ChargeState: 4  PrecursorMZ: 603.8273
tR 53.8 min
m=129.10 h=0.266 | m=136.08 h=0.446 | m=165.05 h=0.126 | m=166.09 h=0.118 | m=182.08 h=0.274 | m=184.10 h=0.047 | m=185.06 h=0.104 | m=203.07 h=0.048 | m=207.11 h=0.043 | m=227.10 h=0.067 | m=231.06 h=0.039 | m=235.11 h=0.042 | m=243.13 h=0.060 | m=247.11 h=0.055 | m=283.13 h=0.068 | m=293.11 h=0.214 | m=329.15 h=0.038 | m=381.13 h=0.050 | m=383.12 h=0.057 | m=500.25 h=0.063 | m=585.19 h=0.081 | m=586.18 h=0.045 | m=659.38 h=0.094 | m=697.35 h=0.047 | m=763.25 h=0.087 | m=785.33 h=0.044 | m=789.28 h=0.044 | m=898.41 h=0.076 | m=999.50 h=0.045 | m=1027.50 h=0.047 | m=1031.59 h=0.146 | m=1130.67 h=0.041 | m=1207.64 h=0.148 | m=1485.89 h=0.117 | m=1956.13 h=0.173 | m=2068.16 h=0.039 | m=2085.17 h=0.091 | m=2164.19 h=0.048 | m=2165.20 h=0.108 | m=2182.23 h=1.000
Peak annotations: 659.38 y6; 1031.59 y9 +PFK; 1130.67 y10 +V; 1485.89 y13 +IKN; 1956.13 y17; 2085.17 y18 +E; 2182.23 y19 +P; 231.06 b2 +DD; 2068.16 y18-NH3; 2165.20 y19-NH3; 203.07 a2; 227.10 internal PE; 697.35 internal PEVQKD
Interpretation: DDPEVQKDIKNVPFKIVRASN (confidence 90%)
Modified residues: none; Error: -0.3 ppm; Matched intensity: 42%; Bonds covered: 7 of 20; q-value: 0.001; Protein's organism: Homo sapiens; Neutral mass: 2411.280 Da; Order not shown by the fragments: V5-D8, I9-N11, P13-K15, I16-N21

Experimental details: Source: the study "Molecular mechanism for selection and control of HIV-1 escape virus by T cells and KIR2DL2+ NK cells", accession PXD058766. The study covers Homo sapiens and Human immunodeficiency virus 1. Recorded for this sample: strain: CD4.221-C*12:02; material: B lymphoblastoid cells; treatment: HIV-1 NL4-3 infection; genotype: virus wild type; time: 3 days post infection; extract: HLA class I peptides (W6/32 immunoprecipitation); fraction: odd fraction pool. Measurement was carried out with no protease digestion. For these measurements the instrument was Q Exactive HF.